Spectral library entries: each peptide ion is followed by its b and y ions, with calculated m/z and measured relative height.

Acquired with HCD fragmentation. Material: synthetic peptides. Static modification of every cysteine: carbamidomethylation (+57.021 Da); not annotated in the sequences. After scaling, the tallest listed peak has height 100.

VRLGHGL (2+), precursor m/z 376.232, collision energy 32
132.102 = 39 = y1, 189.123 = 44 = y2, 256.177 = 25 = b2, 282.174 = 100 = b5(2+), 310.685 = 50 = b6(2+), 326.182 = 14 = y3, 369.261 = 5 = b3, 383.204 = 7 = y4
426.282 = 99 = b4, 496.288 = 8 = y5, 563.341 = 53 = b5, 620.363 = 14 = b6, 652.389 = 9 = y6

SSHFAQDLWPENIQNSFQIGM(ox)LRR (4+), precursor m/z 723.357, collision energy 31
175.119 = 7 = y1, 312.130 = 9 = b3, 387.164 = 6 = b7(2+), 443.706 = 3 = b8(2+), 459.199 = 10 = b4, 530.236 = 8 = b5, 536.746 = 5 = b9(2+), 562.306 = 4 = y9(2+)
606.981 = 26 = y15(3+), 619.327 = 6 = y10(2+), 648.361 = 1 = y5, 658.294 = 5 = b6, 669.007 = 2 = y16(3+), 683.356 = 17 = y11(2+), 739.898 = 8 = y12(2+), 773.321 = 40 = b7
796.920 = 25 = y13(2+), 811.409 = 1 = y20(3+), 827.386 = 2 = b14(2+), 860.432 = 4 = y21(3+), 861.441 = 17 = y14(2+), 886.405 = 55 = b8, 909.968 = 100 = y15(2+), 1003.007 = 4 = y16(2+)
1072.485 = 11 = b9

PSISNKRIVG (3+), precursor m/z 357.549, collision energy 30
175.108 = 8 = y2, 185.092 = 21 = b2, 298.176 = 5 = b3, 385.208 = 6 = b4, 387.235 = 42 = y7(2+), 392.227 = 16 = b7(2+), 443.777 = 14 = y8(2+), 444.293 = 31 = y4
487.293 = 45 = y9(2+), 572.388 = 17 = y5, 686.431 = 17 = y6, 773.463 = 100 = y7, 783.447 = 4 = b7

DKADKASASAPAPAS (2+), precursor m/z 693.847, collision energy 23
244.129 = 3 = b2, 274.140 = 100 = y3, 315.166 = 2 = b3, 345.177 = 4 = y4, 430.193 = 3 = b4, 442.230 = 39 = y5, 473.235 = 1 = b10(2+), 513.267 = 10 = y6
521.762 = 3 = b11(2+), 557.280 = 15 = b12(2+), 558.288 = 3 = b5, 600.299 = 5 = y7, 605.807 = 11 = b13(2+), 629.325 = 4 = b6, 636.333 = 5 = y14(2+), 641.325 = 49 = b14(2+)
671.336 = 4 = y8, 716.357 = 4 = b7, 758.368 = 3 = y9, 787.394 = 7 = b8, 829.405 = 2 = y10, 874.427 = 8 = b9, 945.464 = 31 = b10, 957.500 = 2 = y11
1042.516 = 2 = b11, 1072.527 = 2 = y12, 1113.553 = 65 = b12, 1143.564 = 4 = y13

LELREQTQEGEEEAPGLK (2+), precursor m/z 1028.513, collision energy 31
147.113 = 7 = y1, 243.134 = 3 = b2, 260.197 = 7 = y2, 317.218 = 6 = y3, 414.271 = 100 = y4, 485.308 = 21 = y5, 512.319 = 3 = b4, 592.799 = 1 = b10(2+)
614.351 = 6 = y6, 641.362 = 2 = b5, 657.320 = 4 = b11(2+), 721.842 = 4 = b12(2+), 743.393 = 5 = y7, 769.420 = 4 = b6, 786.363 = 4 = b13(2+), 821.881 = 3 = b14(2+)
850.908 = 2 = y15(2+), 870.468 = 4 = b7, 898.919 = 3 = b16(2+), 907.450 = 23 = y16(2+), 929.457 = 6 = y9, 955.461 = 1 = b17(2+), 998.527 = 7 = b8, 1058.500 = 3 = y10
1127.569 = 11 = b9, 1184.591 = 3 = b10, 1287.606 = 2 = y12, 1313.633 = 8 = b11, 1415.665 = 2 = y13, 1442.676 = 8 = b12, 1544.708 = 4 = y14, 1571.718 = 25 = b13
1642.755 = 37 = b14, 1796.830 = 2 = b16, 1909.914 = 2 = b17

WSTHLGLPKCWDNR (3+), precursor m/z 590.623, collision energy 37
175.119 = 22 = y1, 274.119 = 5 = b2, 289.162 = 100 = y2, 375.653 = 2 = y5(2+), 404.189 = 17 = y3, 439.701 = 6 = y6(2+), 488.227 = 30 = y7(2+), 512.225 = 6 = b4
590.268 = 40 = y4, 625.309 = 2 = b5, 629.822 = 5 = y10(2+), 682.331 = 9 = b6, 698.351 = 8 = y11(2+), 750.299 = 77 = y5, 792.391 = 10 = y13(2+), 795.415 = 11 = b7
878.394 = 21 = y6, 975.447 = 54 = y7, 1088.531 = 3 = y8, 1145.552 = 23 = y9, 1258.636 = 10 = y10

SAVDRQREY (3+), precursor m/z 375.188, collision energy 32
159.076 = 13 = b2, 182.081 = 6 = y1, 376.196 = 38 = y5(2+), 407.220 = 1 = b7(2+), 433.709 = 22 = y6(2+), 467.225 = 4 = y3, 483.244 = 100 = y7(2+), 518.762 = 65 = y8(2+)
595.283 = 9 = y4

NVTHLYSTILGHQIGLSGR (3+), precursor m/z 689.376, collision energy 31
175.119 = 15 = y1, 214.119 = 33 = b2, 319.172 = 17 = y3, 434.243 = 31 = y8(2+), 452.225 = 15 = b4, 462.754 = 15 = y9(2+), 489.278 = 73 = y5, 519.296 = 13 = y10(2+)
565.309 = 23 = b5, 602.362 = 95 = y6, 626.362 = 13 = y12(2+), 668.854 = 12 = b12(2+), 669.878 = 24 = y13(2+), 728.373 = 12 = b6, 730.421 = 75 = y7, 732.883 = 23 = b13(2+)
751.410 = 77 = y14(2+), 807.952 = 87 = y15(2+), 867.480 = 31 = y8, 876.481 = 36 = y16(2+), 924.501 = 100 = y9, 927.005 = 47 = y17(2+), 1029.536 = 13 = b9, 1037.585 = 37 = y10
1199.642 = 13 = b11, 1338.749 = 11 = y13, 1501.812 = 14 = y14

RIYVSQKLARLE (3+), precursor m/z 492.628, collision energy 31
148.060 = 6 = y1, 261.145 = 2 = y2, 270.192 = 3 = b2, 301.187 = 6 = y5(2+), 310.182 = 2 = b5(2+), 365.235 = 15 = y6(2+), 417.246 = 6 = y3, 429.264 = 3 = y7(2+)
433.256 = 22 = b3, 438.259 = 1 = b7(2+), 472.780 = 6 = y8(2+), 488.283 = 63 = y4, 494.801 = 18 = b8(2+), 522.314 = 1 = y9(2+), 530.319 = 2 = b9(2+), 532.324 = 38 = b4
601.367 = 100 = y5, 603.846 = 2 = y10(2+), 608.370 = 3 = b10(2+), 619.356 = 27 = b5, 660.388 = 1 = y11(2+), 729.462 = 28 = y6, 747.415 = 35 = b6, 857.520 = 3 = y7
875.510 = 5 = b7, 944.552 = 3 = y8

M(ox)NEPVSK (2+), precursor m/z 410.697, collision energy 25
147.113 = 33 = y1, 234.145 = 59 = y2, 262.086 = 33 = b2, 280.158 = 1 = y5(2+), 333.213 = 12 = y3, 391.128 = 33 = b3, 430.266 = 100 = y4, 488.181 = 1 = b4
559.309 = 28 = y5, 673.352 = 27 = y6

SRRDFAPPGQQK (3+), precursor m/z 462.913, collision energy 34
147.113 = 22 = y1, 200.624 = 4 = b3(2+), 244.140 = 1 = b2, 258.138 = 66 = b4(2+), 275.171 = 4 = y2, 279.156 = 1 = y5(2+), 327.682 = 7 = y6(2+), 331.672 = 8 = b5(2+)
367.191 = 59 = b6(2+), 400.242 = 2 = b3, 415.717 = 37 = b7(2+), 460.251 = 4 = y4, 464.243 = 10 = b8(2+), 492.754 = 86 = b9(2+), 515.268 = 3 = b4, 556.783 = 100 = b10(2+)
620.813 = 25 = b11(2+), 654.357 = 29 = y6, 662.337 = 3 = b5, 725.394 = 1 = y7, 733.374 = 8 = b6, 872.462 = 3 = y8, 984.501 = 3 = b9, 1112.560 = 2 = b10